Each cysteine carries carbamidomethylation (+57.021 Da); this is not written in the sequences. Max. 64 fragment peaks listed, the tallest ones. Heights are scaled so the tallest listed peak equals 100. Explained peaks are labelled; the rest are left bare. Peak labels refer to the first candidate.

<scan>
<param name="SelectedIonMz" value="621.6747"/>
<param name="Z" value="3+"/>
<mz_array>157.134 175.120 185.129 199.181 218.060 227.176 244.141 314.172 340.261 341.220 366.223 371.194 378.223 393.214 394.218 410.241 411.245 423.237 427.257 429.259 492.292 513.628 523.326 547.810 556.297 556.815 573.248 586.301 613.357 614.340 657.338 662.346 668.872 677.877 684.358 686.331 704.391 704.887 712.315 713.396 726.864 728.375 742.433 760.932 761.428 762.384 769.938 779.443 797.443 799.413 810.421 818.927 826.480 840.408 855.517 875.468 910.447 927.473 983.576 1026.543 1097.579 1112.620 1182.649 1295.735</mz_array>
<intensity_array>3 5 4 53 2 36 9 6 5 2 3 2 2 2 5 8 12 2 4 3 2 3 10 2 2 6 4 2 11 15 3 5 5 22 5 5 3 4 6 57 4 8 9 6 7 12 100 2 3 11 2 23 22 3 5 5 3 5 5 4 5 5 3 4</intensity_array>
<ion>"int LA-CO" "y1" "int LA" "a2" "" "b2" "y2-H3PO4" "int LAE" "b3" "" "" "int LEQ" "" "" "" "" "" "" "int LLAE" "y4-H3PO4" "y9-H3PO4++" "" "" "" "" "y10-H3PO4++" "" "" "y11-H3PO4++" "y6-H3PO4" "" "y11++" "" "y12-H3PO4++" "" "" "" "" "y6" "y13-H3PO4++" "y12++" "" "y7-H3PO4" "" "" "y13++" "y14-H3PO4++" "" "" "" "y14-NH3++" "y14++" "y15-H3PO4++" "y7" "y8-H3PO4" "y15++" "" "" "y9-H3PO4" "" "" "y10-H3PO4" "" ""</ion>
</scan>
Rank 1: ILLAELEQLKGQGKS(+79.97)R (confidence 99%)
Mods: phosphorylation on S15
Elemental formula: C78H140N23O27P
Share of listed intensity explained: 75%
Backbone bonds with an ion: 8 of 15
Order not shown by the fragments: L6-L9, G11-S15

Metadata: Species listed for the study: Saccharomyces cerevisiae and Homo sapiens. Sample conditions: extract: phosphopeptides (Fe(III)-IMAC enrichment). Tandem mass spectra were obtained on Orbitrap Fusion Lumos.